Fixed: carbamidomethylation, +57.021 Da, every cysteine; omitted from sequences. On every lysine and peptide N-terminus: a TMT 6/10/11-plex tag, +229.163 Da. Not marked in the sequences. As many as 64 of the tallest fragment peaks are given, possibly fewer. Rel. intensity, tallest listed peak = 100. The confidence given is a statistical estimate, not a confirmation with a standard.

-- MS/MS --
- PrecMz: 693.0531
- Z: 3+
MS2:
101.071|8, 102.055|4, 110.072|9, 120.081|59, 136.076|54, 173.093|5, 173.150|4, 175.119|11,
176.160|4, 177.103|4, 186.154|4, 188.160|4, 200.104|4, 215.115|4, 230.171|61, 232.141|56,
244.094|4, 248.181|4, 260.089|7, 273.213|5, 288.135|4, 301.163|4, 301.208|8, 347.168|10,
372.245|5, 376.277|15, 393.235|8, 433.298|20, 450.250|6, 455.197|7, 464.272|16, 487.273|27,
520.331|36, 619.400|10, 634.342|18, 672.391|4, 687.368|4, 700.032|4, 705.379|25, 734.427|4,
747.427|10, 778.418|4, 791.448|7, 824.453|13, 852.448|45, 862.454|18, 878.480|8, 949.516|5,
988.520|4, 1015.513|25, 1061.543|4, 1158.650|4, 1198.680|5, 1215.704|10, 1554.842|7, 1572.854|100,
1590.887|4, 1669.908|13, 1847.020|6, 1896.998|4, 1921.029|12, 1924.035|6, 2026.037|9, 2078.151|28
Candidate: AADFIDQALAQKN[Deamidated]GR
Est. probability: 0.99
PTMs: deamidation on N13
Formula: C85[13C]8H151N23[15N]2O28
Calculated monoisotopic mass: 2076.1369 Da
Share of listed intensity explained: 36%
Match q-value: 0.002
Taxon: Homo sapiens
Observed mass: 2076.137 Da
Residues whose order the peaks leave open: Q7-A8, L9-K12
Fragment ions: [(101.071, "imm Q"), (120.081, "imm F"), (175.119, "y1"), (215.115, "y2-NH3"), (230.171, "whole tag"), (232.141, "y2"), (273.213, "a1"), (301.208, "b1"), (347.168, "y3"), (372.245, "b2"), (487.273, "b3"), (634.342, "b4"), (672.391, "internal AQKN[Deamidated]"), (747.427, "b5"), (862.454, "b6"), (1061.543, "b8"), (1198.680, "y9-NH3"), (1215.704, "y9"), (1590.887, "y12")]

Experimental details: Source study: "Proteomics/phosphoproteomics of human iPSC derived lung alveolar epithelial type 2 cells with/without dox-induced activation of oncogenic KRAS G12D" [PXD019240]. The specimen is from Homo sapiens. Digestion enzyme: trypsin. Source instrument: Q Exactive HF-X. Multiply charged fragments may be listed at their singly charged m/z, since the data were charge-deconvoluted.